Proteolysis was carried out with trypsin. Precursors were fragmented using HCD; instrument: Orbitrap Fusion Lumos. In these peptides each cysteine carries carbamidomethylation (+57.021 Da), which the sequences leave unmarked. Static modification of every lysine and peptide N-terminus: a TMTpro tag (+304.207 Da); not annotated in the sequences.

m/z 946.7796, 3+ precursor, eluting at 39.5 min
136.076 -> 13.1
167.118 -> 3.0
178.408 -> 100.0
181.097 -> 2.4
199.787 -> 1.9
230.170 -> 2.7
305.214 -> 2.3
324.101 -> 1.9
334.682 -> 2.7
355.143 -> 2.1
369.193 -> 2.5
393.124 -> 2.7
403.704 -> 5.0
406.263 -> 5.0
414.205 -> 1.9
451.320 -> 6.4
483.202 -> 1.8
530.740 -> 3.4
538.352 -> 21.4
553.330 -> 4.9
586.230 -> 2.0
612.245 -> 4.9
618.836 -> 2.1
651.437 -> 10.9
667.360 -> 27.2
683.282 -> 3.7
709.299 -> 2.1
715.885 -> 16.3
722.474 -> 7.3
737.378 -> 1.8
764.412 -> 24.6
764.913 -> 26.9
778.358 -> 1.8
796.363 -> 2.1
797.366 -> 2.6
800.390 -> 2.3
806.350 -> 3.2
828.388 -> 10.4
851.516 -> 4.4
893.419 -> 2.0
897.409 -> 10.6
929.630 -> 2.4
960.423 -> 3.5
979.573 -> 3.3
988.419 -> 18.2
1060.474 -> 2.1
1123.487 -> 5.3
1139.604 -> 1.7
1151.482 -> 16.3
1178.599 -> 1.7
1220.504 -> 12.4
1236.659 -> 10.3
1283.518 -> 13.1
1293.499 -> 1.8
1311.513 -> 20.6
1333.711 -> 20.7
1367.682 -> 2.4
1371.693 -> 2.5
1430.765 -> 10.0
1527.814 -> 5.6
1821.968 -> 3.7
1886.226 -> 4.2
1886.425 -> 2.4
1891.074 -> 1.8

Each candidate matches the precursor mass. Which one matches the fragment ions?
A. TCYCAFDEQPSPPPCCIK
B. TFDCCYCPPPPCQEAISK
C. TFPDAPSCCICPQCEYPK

B, which is TFDCCYCPPPPCQEAISK. Counting the matched b and y ions gives 3 for A, 21 for B and 3 for C.

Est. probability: 0.99
Annotated peaks:
* 136.076 = immonium Y
* 305.214 = cleaved tag
* 324.101 = CY internal
* 355.143 = CPP internal
* 406.263 = b(1)
* 451.320 = y(1)
* 483.202 = PPCQ internal
* 538.352 = y(2)
* 553.330 = b(2)
* 586.230 = PCQEA internal
* 612.245 = PPCQE internal
* 618.836 = y(8)++
* 651.437 = y(3)
* 667.360 = y(9)++
* 683.282 = PPCQEA internal
* 709.299 = PPPCQE internal
* 715.885 = y(10)++
* 722.474 = y(4)
* 764.412 = y(11)++
* 764.913 = y(11)++ iso1
* 800.390 = a(4)
* 828.388 = b(4)
* 851.516 = y(5)
* 960.423 = a(5)
* 979.573 = y(6)
* 988.419 = b(5)
* 1123.487 = a(6)
* 1139.604 = y(7)
* 1151.482 = b(6)
* 1236.659 = y(8)
* 1283.518 = a(7)
* 1293.499 = b(7)-H2O
* 1311.513 = b(7)
* 1333.711 = y(9)
* 1430.765 = y(10)
* 1527.814 = y(11)